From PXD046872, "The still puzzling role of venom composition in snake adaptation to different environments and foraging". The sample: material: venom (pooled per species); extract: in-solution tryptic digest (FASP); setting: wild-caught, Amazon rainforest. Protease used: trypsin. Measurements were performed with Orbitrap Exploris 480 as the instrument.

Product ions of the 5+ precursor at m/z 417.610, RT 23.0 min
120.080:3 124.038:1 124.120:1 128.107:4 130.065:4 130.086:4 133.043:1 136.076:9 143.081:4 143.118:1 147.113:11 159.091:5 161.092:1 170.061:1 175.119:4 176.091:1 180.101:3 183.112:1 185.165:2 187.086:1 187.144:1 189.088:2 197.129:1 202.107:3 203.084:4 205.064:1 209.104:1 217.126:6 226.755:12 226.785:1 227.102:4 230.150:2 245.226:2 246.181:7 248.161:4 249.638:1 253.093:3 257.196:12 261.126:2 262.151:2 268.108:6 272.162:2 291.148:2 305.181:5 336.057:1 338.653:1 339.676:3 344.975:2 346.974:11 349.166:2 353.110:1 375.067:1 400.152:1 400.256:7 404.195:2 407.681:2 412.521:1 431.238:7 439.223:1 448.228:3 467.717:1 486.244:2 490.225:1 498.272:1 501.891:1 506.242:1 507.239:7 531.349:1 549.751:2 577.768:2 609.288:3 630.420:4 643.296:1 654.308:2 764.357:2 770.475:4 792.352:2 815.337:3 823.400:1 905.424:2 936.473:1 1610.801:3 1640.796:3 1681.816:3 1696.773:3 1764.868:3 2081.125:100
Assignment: AVTMAHELGHTLGMHHDVK, moderate, 80%
Neutral mass: 2083.014 Da
Peak annotations: {"y1 +K": 147.113, "y2 +V": 246.181, "y4 +HD": 498.272, "y4(2+)": 249.638, "y7 +GMH": 823.400, "y8 +L": 936.473, "y14": 1610.801, "y15 +A": 1681.816, "b3 +AVT": 272.162, "y1-NH3": 130.086, "a2": 143.118}